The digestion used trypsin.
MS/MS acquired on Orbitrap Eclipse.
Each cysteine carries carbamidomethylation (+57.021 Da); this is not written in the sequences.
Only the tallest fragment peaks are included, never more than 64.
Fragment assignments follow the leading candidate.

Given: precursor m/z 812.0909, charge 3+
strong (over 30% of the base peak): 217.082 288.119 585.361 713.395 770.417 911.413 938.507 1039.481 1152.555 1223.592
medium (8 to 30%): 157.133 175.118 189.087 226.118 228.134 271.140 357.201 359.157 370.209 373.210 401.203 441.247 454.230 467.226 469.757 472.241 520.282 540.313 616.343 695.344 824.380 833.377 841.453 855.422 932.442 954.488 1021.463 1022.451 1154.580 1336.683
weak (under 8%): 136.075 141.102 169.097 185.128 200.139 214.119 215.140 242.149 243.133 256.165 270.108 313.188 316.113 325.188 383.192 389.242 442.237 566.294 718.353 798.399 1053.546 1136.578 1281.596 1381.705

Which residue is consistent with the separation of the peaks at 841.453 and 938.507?
gap=97.054; residue=proline (P); residue mass=97.053

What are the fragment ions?
y1	175.118
y6	616.343
y7	713.395
y7++	357.201
y8	770.417
y9	841.453
y10	938.507
y10++	469.757
y11++	520.282
y12	1154.580
y14	1381.705
b3	271.140
b4	370.209
b5	441.247
b6	540.313
b8	798.399
b9	855.422
b10	954.488
y12-H2O	1136.578
PAG internal	226.118
GVV internal	256.165
VVN internal	313.188
EEG internal	316.113

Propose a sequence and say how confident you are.
AAQVAVEEGVVNLDTPAGPPGSTVR
Match confidence: 99%
Also possible: none close
Another precursor seems to contribute: SEAIAIQSEEVYER, 2+, precursor 812.40. Ions: b2 217.082, b3 288.119, b4 401.203, y3 467.226, b5 472.241, y4 566.294, y6 824.380, y7 911.413, y9 1152.555, y10 1223.592, y11 1336.683